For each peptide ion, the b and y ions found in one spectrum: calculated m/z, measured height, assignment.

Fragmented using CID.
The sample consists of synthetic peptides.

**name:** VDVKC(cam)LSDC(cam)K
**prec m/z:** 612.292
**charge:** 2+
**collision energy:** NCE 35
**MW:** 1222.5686
# Mass;Intensity;ion
505.244;1000;y(8)++
307.143;430;y(2)
917.440;380;b(8)
782.317;360;y(6)
509.202;100;y(4)
910.412;100;y(7)
562.757;90;y(9)++
455.710;80;y(7)++
622.286;60;y(5)
715.381;50;b(6)
602.297;40;b(5)
422.170;30;y(3)
802.413;30;b(7)
1009.481;30;y(8)
1077.470;20;b(9)
215.103;10;b(2)
314.171;10;b(3)
442.266;10;b(4)

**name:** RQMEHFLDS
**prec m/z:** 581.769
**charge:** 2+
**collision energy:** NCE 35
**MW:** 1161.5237
# Mass;Intensity;ion
529.248;1000;b(8)++
415.192;710;b(6)++
471.734;490;b(7)++
682.309;320;b(5)
341.658;250;b(5)++
829.377;150;b(6)
545.250;110;b(4)
481.229;40;y(4)
618.288;40;y(5)
942.461;30;b(7)
221.077;20;y(2)
334.161;20;y(3)
285.167;10;b(2)

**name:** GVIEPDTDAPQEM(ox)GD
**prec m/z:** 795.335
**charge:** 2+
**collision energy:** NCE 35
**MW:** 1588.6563
# Mass;Intensity;ion
1191.447;1000;y(11)
692.256;750;y(6)
898.415;650;b(9)
763.293;600;y(7)
399.224;300;b(4)
712.351;280;b(7)
1320.490;180;y(12)
827.378;160;b(8)
878.320;140;y(8)
1123.527;80;b(11)
270.181;60;b(3)
979.367;60;y(9)
1252.569;60;b(12)
467.144;50;y(4)
611.304;40;b(6)
595.203;30;y(5)
995.468;30;b(10)
338.102;20;y(3)
1094.394;10;y(10)
1399.605;10;b(13)

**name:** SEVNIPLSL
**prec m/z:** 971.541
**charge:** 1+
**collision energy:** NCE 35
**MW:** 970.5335
# Mass;Intensity;ion
429.271;1000;y(4)
543.277;490;b(5)
840.446;360;b(8)
753.414;200;b(7)
430.193;80;b(4)
542.355;50;y(5)
656.398;40;y(6)
755.466;40;y(7)
640.330;30;b(6)
316.150;20;b(3)

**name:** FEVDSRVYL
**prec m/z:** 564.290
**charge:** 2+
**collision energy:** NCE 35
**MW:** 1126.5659
# Mass;Intensity;ion
851.462;1000;y(7)
498.743;720;b(8)++
277.118;670;b(2)
833.415;490;b(7)
752.394;400;y(6)
295.165;250;y(2)
996.479;150;b(8)
637.367;140;y(5)
376.187;110;b(3)
734.347;90;b(6)
491.214;80;b(4)
417.211;60;b(7)++
426.235;60;y(7)++
550.335;60;y(4)
376.701;30;y(6)++
394.234;30;y(3)
490.756;20;y(8)++
980.505;20;y(8)

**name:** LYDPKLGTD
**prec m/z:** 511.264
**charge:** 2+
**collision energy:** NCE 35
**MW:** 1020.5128
# Mass;Intensity;ion
745.373;1000;y(7)
630.346;630;y(6)
277.155;400;b(2)
392.182;400;b(3)
908.436;40;y(8)
373.190;20;y(7)++
489.234;20;b(4)
533.293;20;y(5)
730.413;20;b(6)
454.722;10;y(8)++
888.483;10;b(8)

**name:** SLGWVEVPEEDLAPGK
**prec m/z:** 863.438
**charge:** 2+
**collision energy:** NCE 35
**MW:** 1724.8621
# Mass;Intensity;ion
955.473;1000;y(9)
771.404;460;b(7)
1183.584;350;y(11)
1425.690;330;b(13)
1282.652;290;y(12)
1054.542;220;y(10)
301.187;120;y(3)
543.293;90;b(5)
672.335;80;b(6)
444.224;60;b(4)
1354.652;50;b(12)
734.870;40;y(13)++
372.224;30;y(4)
1126.542;20;b(10)
1241.568;20;b(11)
485.308;10;y(5)
600.335;10;y(6)
763.380;10;y(14)++

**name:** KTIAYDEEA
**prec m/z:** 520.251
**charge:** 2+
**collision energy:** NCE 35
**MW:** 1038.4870
# Mass;Intensity;ion
577.334;1000;b(5)
475.727;640;b(8)++
463.167;600;y(4)
950.447;530;b(8)
821.404;270;b(7)
414.271;230;b(4)
697.268;180;y(6)
626.230;160;y(5)
692.361;140;b(6)
343.234;120;b(3)
219.098;70;y(2)
411.206;50;b(7)++
810.352;50;y(7)
230.150;30;b(2)
348.140;20;y(3)